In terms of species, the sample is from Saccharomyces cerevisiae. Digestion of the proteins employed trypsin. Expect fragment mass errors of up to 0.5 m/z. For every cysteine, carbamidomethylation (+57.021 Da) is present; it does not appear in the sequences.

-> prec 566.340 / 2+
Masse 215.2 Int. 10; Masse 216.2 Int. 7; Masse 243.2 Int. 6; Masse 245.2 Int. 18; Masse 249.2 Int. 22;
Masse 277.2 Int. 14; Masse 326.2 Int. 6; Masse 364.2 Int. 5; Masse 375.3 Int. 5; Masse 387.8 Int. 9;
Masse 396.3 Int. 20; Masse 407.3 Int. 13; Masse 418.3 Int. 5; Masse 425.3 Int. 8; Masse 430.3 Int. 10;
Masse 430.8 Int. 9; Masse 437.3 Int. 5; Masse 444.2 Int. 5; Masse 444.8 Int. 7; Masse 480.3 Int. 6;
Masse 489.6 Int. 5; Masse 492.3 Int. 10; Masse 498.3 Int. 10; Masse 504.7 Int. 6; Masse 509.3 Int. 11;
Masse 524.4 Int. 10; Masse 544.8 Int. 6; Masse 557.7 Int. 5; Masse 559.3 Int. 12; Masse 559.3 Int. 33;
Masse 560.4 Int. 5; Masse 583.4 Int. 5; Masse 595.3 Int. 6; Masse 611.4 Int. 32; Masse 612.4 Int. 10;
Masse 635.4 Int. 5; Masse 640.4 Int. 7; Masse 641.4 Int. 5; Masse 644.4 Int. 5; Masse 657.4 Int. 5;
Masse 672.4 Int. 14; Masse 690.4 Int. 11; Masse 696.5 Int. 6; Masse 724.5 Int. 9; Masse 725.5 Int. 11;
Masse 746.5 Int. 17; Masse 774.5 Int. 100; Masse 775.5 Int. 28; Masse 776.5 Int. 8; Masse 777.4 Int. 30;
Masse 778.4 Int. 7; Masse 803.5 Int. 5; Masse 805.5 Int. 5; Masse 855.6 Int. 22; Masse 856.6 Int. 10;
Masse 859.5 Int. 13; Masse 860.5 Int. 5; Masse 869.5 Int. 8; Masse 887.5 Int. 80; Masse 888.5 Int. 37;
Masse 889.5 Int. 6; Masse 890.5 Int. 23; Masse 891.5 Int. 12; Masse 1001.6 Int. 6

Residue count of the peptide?
It has 10 residues.

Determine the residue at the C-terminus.
That is leucine or isoleucine (L/I).

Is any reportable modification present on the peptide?
No, there is none to report.

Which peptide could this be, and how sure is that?
- YISKPNAIIL [high]

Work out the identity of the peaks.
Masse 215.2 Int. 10 ?; Masse 216.2 Int. 7 ?; Masse 243.2 Int. 6 ?; Masse 245.2 Int. 18 y2+; Masse 249.2 Int. 22 a2+;
Masse 277.2 Int. 14 b2+; Masse 326.2 Int. 6 ?; Masse 364.2 Int. 5 b3+; Masse 375.3 Int. 5 ?; Masse 387.8 Int. 9 b7++;
Masse 396.3 Int. 20 ?; Masse 407.3 Int. 13 ?; Masse 418.3 Int. 5 ?; Masse 425.3 Int. 8 ?; Masse 430.3 Int. 10 ?;
Masse 430.8 Int. 9 ?; Masse 437.3 Int. 5 ?; Masse 444.2 Int. 5 ?; Masse 444.8 Int. 7 ?; Masse 480.3 Int. 6 ?;
Masse 489.6 Int. 5 ?; Masse 492.3 Int. 10 b4+; Masse 498.3 Int. 10 ?; Masse 504.7 Int. 6 ?; Masse 509.3 Int. 11 ?;
Masse 524.4 Int. 10 ?; Masse 544.8 Int. 6 ?; Masse 557.7 Int. 5 ?; Masse 559.3 Int. 12 ?; Masse 559.3 Int. 33 ?;
Masse 560.4 Int. 5 ?; Masse 583.4 Int. 5 ?; Masse 595.3 Int. 6 ?; Masse 611.4 Int. 32 ?; Masse 612.4 Int. 10 ?;
Masse 635.4 Int. 5 ?; Masse 640.4 Int. 7 y6+; Masse 641.4 Int. 5 ?; Masse 644.4 Int. 5 ?; Masse 657.4 Int. 5 ?;
Masse 672.4 Int. 14 ?; Masse 690.4 Int. 11 ?; Masse 696.5 Int. 6 ?; Masse 724.5 Int. 9 ?; Masse 725.5 Int. 11 ?;
Masse 746.5 Int. 17 a7+; Masse 774.5 Int. 100 b7+; Masse 775.5 Int. 28 b7+ M+1; Masse 776.5 Int. 8 ?; Masse 777.4 Int. 30 ?;
Masse 778.4 Int. 7 ?; Masse 803.5 Int. 5 ?; Masse 805.5 Int. 5 ?; Masse 855.6 Int. 22 y8+; Masse 856.6 Int. 10 y8+ M+1;
Masse 859.5 Int. 13 a8+; Masse 860.5 Int. 5 ?; Masse 869.5 Int. 8 b8-H2O+; Masse 887.5 Int. 80 b8+; Masse 888.5 Int. 37 b8+ M+1;
Masse 889.5 Int. 6 ?; Masse 890.5 Int. 23 ?; Masse 891.5 Int. 12 ?; Masse 1001.6 Int. 6 ?

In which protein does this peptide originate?
Vacuolar protein sorting-associated protein 1 (VPS1, P21576), residues 205 to 214.

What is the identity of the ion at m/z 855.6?
m/z 855.6, ion y8+, the last 8 residues (SKPNAIIL), charge 1+.

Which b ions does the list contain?
b2, b3, b4, b7 and b8.